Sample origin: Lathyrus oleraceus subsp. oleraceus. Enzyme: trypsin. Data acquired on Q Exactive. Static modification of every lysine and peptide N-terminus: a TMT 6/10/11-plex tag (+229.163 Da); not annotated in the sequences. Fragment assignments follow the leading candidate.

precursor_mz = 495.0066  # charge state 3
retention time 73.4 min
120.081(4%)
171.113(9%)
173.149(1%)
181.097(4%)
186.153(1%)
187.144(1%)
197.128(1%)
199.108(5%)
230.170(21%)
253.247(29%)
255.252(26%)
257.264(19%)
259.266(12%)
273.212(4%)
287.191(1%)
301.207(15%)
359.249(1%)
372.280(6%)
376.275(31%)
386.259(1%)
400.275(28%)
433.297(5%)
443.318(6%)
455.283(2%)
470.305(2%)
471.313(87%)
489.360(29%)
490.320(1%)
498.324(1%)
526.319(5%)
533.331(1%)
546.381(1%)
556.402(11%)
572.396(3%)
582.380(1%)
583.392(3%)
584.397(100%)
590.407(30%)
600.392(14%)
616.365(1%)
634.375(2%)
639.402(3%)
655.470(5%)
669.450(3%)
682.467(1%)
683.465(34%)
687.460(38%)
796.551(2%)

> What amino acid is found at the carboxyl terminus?
K = lysine.

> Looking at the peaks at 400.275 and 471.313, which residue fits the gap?
Difference 71.038, in line with alanine (A) (residue mass 71.037).

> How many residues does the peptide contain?
Residue count: 10.

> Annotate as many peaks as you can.
171.113 -> int VA | 181.097 -> int PT-H2O | 199.108 -> int PT | 230.170 -> tag ion | 273.212 -> a1 | 287.191 -> y3-NH3++ | 301.207 -> b1 | 359.249 -> y1-NH3 | 372.280 -> a2 | 376.275 -> y1 | 400.275 -> b2 | 443.318 -> a3 | 471.313 -> b3 | 489.360 -> y2 | 556.402 -> a4 | 572.396 -> y3-H2O | 583.392 -> y9-NH3++ | 584.397 -> b4 | 590.407 -> y3 | 655.470 -> a5 | 669.450 -> y4-H2O | 683.465 -> b5 | 687.460 -> y4 | 796.551 -> b6

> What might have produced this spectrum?
1. AVALVLPTLK (high, 99%)